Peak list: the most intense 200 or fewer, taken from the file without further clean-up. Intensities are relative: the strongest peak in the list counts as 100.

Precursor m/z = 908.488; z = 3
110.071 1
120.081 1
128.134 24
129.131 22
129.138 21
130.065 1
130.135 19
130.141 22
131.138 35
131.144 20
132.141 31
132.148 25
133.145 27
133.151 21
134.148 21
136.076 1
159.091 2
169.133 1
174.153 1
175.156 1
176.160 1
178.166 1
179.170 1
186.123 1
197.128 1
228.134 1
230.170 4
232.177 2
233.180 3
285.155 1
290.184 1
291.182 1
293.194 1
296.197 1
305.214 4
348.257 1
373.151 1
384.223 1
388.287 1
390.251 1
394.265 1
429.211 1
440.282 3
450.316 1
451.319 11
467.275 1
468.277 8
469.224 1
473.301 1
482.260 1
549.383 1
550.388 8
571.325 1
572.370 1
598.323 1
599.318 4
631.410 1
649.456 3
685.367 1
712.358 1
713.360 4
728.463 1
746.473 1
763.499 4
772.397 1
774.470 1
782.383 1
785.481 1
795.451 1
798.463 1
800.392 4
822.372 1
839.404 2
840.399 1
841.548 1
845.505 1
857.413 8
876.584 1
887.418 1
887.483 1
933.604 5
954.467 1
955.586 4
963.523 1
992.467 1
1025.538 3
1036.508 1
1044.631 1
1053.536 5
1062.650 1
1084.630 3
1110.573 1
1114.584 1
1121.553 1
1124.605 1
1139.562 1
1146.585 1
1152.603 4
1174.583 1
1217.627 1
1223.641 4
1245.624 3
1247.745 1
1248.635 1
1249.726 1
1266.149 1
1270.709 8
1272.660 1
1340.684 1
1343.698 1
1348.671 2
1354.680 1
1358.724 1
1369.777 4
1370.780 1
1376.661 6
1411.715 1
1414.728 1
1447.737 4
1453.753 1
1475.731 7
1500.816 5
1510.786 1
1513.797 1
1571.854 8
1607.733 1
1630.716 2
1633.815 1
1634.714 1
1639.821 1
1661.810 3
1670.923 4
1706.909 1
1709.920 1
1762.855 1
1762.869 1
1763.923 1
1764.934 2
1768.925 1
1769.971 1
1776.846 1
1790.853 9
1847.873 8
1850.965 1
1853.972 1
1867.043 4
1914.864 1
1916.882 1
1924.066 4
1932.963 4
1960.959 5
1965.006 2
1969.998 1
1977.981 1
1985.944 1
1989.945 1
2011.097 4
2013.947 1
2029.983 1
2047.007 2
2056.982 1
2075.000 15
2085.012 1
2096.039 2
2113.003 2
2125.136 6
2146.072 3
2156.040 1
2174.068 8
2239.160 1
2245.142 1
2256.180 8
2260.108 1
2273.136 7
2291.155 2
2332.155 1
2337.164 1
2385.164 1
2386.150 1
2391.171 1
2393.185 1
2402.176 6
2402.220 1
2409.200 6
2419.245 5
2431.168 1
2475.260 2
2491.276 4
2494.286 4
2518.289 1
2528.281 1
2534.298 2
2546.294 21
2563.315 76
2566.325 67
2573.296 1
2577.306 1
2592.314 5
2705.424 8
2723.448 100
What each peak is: {"451.319": "y1", "550.388": "y2", "649.456": "y3", "763.499": "y4", "876.584": "y5", "933.604": "y6", "1084.630": "y7", "1270.709": "y8", "1369.777": "y9", "1500.816": "y10", "1571.854": "y11", "1670.923": "y12", "1867.043": "y14", "1924.066": "y15", "2011.097": "y16", "2125.136": "y17", "2256.180": "y18", "468.277": "b1", "599.318": "b2", "713.360": "b3", "800.392": "b4", "857.413": "b5", "954.467": "b6", "1053.536": "b7", "1152.603": "b8", "1223.641": "b9", "1354.680": "b10", "1453.753": "b11", "1639.821": "b12", "1790.853": "b13", "1847.873": "b14", "1960.959": "b15", "2075.000": "b16", "2174.068": "b17", "2273.136": "b18", "746.473": "y4-NH3", "2239.160": "y18-NH3", "782.383": "b4-H2O", "839.404": "b5-H2O", "1036.508": "b7-NH3", "2056.982": "b16-H2O", "2156.040": "b17-H2O", "440.282": "a1", "571.325": "a2", "685.367": "a3", "772.397": "a4", "1025.538": "a7", "1124.605": "a8", "1762.855": "a13", "1932.963": "a15", "2047.007": "a16", "2146.072": "a17", "2245.142": "a18", "2723.448": "p", "285.155": "int(GLN)", "296.197": "int(PVV)", "384.223": "int(GLNV)", "136.076": "Y immonium", "159.091": "W immonium", "305.214": "whole tag", "128.134": "tag reporter", "129.131": "tag reporter", "129.138": "tag reporter", "130.135": "tag reporter", "130.141": "tag reporter", "131.138": "tag reporter", "131.144": "tag reporter", "132.141": "tag reporter", "132.148": "tag reporter", "133.145": "tag reporter", "133.151": "tag reporter", "134.148": "tag reporter", "1370.780": "y9 13C"}
Matches:
1) (tmtpro)-YMNSGPVVAMVWEGLNVVK(tmtpro) and a sodium ion in place of a proton (+21.982 Da), position not fixed by the fragments [90%]
Protein match: Nucleoside diphosphate kinase B (Nme2, P19804)
Protein's organism: Rattus norvegicus

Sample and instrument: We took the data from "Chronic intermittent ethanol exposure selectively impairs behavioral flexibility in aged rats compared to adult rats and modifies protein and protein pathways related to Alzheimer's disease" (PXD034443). The origin of the sample is Rattus norvegicus. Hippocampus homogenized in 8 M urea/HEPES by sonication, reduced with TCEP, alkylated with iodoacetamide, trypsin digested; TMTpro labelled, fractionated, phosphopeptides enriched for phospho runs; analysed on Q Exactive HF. Conditions of this sample: material: hippocampus; time: aged (70 weeks old at start); tmt mix: ethanol gavage and water gavage rats; fraction: 19. The digest was prepared with trypsin. Mass spectrometer: Q Exactive HF.